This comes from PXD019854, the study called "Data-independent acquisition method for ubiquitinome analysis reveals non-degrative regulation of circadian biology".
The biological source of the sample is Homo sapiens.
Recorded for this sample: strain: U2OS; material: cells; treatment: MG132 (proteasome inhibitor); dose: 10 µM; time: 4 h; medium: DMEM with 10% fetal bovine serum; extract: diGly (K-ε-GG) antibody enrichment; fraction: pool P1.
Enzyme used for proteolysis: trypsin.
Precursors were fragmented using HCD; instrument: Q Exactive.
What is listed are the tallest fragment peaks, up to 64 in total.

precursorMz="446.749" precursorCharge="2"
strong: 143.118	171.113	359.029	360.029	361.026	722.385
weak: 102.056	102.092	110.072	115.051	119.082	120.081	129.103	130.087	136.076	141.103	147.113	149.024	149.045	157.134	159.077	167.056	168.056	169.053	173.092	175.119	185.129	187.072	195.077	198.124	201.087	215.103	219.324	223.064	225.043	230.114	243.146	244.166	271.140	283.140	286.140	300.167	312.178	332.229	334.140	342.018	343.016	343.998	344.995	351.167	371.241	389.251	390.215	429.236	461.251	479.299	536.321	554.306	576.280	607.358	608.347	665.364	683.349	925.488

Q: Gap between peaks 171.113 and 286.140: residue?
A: Measured gap 115.027 versus residue mass 115.027: a match to aspartate (D).

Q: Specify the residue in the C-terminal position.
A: Lysine (K)

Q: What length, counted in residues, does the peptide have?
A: 7 amino acid residues.

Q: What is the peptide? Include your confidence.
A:
1. AVDAFK[GG]K - 99%

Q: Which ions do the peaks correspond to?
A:
- 143.118: a2
- 722.385: y5
- 171.113: b2
- 389.251: y2
- 129.103: y1-H2O
- 607.358: y4
- 536.321: y3
- 147.113: y1
- 286.140: b3
- 120.081: imm F
- 461.251: internal AFK[GG]
- 130.087: y1-NH3
- 576.280: internal DAFK[GG]
- 334.140: internal DAF
- 371.241: y2-H2O

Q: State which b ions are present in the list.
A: b2 and b3.